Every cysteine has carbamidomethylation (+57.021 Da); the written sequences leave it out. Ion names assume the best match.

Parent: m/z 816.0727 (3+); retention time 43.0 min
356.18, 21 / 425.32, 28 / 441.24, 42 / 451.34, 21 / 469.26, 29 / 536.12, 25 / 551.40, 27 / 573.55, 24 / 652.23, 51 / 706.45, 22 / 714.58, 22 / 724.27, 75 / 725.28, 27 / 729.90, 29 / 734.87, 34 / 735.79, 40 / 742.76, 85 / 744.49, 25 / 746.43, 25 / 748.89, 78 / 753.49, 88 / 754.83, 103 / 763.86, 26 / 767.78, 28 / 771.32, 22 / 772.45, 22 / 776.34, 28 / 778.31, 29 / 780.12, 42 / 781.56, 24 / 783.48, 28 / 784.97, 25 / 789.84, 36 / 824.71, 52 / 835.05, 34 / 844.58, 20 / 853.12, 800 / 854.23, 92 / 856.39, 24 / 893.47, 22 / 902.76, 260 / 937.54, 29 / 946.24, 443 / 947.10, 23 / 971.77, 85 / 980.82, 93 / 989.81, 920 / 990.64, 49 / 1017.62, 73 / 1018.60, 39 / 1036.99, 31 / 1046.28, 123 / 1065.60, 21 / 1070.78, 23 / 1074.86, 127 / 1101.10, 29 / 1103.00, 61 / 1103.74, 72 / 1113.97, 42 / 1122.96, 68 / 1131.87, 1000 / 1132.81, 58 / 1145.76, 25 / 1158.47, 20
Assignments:
  551.40 y5+
  753.49 y7+
  1017.62 y9+
  1145.76 y10+
  824.71 y16++
  853.12 y17++
  902.76 y18++
  946.24 y19++
  989.81 y20++
  1046.28 y21++
  1074.86 y22++
  1131.87 y24++
  754.83 y24+++
  356.18 b5+
  469.26 b6+
  742.76 b9+
  980.82 y20-H2O++
  781.56 b10-H2O+
  1018.60 y9+ 13C
Best match: AIGGGLSSVGGGSSTIKYTTTSS(+27.99)SSR
ID confidence: speculative
Competing matches: AIGGGLSSVGGGSSTIKYTTTS(+27.99)SSSR (speculative); AIGGGLSSVGGGSSTIKYTTTSSS(+27.99)SR (speculative); AIGGGLSSVGGGSSTIKYTTTSSSS(+27.99)R (speculative)
Protein: Keratin, type II cytoskeletal 6A (KRT6A, P02538)
Organism: Homo sapiens

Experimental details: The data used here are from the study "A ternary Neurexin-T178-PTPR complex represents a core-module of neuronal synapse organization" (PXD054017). The study's record names Mus musculus and Rattus norvegicus. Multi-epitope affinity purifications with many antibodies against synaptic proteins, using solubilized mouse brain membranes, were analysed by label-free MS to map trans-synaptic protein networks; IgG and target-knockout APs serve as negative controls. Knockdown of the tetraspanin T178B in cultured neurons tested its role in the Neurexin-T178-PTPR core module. Recorded for this sample: material: brain membrane fraction; genotype: HA-CBLN1 knock-in; treatment: affinity purification with anti-HA-CBLN1; method: Orbitrap Elite, CID top10. Enzymatic digestion was performed using trypsin. Low-resolution MS/MS; allow 0.5 m/z on fragment masses.